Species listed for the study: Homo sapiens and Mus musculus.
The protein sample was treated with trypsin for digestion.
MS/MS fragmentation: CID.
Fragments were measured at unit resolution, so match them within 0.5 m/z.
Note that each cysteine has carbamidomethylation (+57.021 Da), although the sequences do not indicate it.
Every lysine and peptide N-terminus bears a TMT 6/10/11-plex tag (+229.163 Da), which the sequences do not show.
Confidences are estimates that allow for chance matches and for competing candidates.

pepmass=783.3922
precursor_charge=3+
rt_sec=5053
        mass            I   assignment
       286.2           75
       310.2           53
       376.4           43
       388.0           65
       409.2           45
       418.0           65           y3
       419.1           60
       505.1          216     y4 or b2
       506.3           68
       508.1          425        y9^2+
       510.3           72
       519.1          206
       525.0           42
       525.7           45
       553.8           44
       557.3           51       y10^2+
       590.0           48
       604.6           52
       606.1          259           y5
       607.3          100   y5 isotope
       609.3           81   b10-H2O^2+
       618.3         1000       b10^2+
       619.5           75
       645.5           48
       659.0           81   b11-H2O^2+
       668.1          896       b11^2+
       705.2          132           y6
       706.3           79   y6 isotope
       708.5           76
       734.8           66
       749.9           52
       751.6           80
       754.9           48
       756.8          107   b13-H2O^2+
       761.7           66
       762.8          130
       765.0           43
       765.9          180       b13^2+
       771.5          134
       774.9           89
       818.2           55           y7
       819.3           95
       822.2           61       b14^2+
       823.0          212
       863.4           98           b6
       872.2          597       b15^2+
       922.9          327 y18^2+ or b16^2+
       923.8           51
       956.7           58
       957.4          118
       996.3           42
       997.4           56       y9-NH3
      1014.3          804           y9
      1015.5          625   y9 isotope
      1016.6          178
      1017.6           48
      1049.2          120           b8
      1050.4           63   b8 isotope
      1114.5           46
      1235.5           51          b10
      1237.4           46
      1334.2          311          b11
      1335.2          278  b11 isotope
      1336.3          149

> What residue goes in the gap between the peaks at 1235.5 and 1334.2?
Subtraction gives 98.7, which matches the residue mass of valine (V) (99.1).

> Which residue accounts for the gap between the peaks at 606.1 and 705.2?
A residue mass of 99.1, that of valine (V), matches the observed gap of 99.1.

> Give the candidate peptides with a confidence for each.
QM[+15.9949]AGTEGEGEVPVLVTSENR, probability 99%

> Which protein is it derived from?
Ankyrin-2 (Ank2, Q8C8R3, Mus musculus), residues 2598 to 2617.

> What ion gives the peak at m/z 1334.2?
m/z 1334.2 is assigned as b11, that is, the first 11 residues (QMAGTEGEGEV), charge 1+.

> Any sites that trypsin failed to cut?
None.